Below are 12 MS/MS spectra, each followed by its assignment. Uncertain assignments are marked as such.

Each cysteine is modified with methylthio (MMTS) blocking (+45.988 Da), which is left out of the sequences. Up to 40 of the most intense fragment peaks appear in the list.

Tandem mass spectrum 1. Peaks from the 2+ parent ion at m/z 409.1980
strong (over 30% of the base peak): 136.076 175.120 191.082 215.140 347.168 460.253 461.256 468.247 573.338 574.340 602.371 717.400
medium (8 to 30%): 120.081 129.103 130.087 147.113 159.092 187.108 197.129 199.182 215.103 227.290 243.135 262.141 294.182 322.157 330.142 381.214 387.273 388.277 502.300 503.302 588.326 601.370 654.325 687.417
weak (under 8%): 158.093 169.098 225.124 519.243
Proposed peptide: none found

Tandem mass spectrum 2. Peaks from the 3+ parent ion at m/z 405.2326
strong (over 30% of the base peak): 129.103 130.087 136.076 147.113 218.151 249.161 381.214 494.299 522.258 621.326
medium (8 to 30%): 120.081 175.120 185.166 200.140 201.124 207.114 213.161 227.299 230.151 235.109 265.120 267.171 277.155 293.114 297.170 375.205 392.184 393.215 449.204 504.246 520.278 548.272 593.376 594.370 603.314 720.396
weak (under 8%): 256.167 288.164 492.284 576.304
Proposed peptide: TKYEVVLYAK
Certainty: 99%
Modified residues: none | Chemical formula: C58H92N12O16 | Precursor mass error: +0.4 ppm | Protein's organism: Arabidopsis thaliana
Peak assignments:
y1	147.113
y2	218.151
y3	381.214
y4	494.299
b2	230.151
b3	393.215
b4	522.258
b5	621.326
b6	720.396
y1-18	129.103
y1-17	130.087
y2-18	200.140
y2-17	201.124
b3-18	375.205
b4-18	504.246
b5-18	603.314
internal-VL-28	185.166
internal-YA-28	207.114
internal-VL	213.161
internal-YA	235.109
internal-LY-28	249.161
internal-YE-28	265.120
internal-LY	277.155
internal-YE	293.114
internal-YEV	392.184
internal-KYEV	520.278
imm. Y	136.076

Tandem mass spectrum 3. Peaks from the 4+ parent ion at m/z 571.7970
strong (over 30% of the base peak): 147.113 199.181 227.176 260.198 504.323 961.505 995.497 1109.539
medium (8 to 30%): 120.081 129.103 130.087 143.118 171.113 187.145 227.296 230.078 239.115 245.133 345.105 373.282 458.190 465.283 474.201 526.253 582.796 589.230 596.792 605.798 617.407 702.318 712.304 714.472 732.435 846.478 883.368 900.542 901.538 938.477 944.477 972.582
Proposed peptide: no reliable match

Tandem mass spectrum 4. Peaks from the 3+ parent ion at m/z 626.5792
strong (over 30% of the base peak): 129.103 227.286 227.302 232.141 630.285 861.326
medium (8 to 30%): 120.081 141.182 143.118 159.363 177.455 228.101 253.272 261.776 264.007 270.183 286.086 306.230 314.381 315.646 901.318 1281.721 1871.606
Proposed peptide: unknown

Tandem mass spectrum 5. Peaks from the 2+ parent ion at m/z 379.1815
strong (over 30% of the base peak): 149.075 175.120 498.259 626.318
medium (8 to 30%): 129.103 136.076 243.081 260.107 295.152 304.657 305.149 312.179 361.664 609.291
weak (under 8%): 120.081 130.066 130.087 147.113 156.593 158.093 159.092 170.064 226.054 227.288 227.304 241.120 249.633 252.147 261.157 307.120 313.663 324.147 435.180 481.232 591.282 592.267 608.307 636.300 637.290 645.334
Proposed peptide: unknown

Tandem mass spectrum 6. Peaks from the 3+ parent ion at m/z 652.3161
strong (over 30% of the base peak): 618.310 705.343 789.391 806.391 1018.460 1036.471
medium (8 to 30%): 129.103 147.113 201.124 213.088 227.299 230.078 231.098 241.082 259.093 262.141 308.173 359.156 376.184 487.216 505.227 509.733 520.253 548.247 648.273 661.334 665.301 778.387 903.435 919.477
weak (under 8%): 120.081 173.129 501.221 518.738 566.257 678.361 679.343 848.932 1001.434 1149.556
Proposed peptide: unidentified

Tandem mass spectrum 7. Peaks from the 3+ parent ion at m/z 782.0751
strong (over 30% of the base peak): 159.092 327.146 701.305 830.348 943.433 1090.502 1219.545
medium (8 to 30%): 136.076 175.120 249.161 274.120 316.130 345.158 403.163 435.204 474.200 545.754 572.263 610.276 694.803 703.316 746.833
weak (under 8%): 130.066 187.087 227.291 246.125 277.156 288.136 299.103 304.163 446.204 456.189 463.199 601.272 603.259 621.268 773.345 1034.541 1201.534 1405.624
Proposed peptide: no reliable match

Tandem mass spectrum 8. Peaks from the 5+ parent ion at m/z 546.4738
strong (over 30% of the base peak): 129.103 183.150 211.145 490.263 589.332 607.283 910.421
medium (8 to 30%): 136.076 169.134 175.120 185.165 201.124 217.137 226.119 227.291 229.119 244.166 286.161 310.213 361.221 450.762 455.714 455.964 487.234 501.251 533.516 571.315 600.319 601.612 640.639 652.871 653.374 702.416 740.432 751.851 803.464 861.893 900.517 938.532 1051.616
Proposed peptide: none found

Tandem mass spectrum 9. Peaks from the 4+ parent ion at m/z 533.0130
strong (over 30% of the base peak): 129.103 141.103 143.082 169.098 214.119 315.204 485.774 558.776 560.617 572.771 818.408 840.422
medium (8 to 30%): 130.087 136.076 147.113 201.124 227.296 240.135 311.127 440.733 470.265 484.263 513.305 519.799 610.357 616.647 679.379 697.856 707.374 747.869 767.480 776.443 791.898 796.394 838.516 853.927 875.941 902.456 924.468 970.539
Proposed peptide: unknown

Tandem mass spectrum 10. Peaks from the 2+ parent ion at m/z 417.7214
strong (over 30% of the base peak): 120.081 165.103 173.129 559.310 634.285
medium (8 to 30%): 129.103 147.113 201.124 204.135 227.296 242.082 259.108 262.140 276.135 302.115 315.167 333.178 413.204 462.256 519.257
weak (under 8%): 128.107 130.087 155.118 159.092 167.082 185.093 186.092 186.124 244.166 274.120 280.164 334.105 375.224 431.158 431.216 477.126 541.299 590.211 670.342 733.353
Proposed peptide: FQPSLDK
Certainty: 90%
Modified residues: none | Chemical formula: C38H59N9O12 | Precursor mass error: -0.1 ppm
Peak assignments:
y1	147.113
y2	262.140
y3	375.224
y4	462.256
y5	559.310
b2	276.135
y1-18	129.103
y1-17	130.087
y5-18	541.299
y6-17	670.342
b2-17	259.108
internal-PSLD	413.204
imm. F	120.081

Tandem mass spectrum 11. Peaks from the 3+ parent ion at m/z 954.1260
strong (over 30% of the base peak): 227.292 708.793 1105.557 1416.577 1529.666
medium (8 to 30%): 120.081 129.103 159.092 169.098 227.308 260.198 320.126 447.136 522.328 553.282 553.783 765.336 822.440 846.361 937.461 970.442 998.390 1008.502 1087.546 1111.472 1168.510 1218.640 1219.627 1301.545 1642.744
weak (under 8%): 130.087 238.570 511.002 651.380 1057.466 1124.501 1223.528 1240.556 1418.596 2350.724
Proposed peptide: none found

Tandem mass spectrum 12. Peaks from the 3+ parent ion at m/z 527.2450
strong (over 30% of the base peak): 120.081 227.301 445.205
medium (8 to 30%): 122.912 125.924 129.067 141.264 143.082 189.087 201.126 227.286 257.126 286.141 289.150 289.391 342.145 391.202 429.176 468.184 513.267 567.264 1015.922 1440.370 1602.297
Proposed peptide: no confident match

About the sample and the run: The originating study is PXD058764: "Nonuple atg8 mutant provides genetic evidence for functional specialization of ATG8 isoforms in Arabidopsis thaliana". The biological source of the sample is Arabidopsis thaliana. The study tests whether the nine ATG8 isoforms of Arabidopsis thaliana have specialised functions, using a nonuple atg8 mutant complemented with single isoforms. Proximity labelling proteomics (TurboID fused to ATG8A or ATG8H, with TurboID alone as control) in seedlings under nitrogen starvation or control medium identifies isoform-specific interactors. Sample details: strain: Col-0; material: seedlings, 7-day-old; extract: streptavidin pull-down of biotinylated proteins, on-bead trypsin digest. Protease used: trypsin. Fragmentation by HCD; spectra measured on Orbitrap Exploris 480.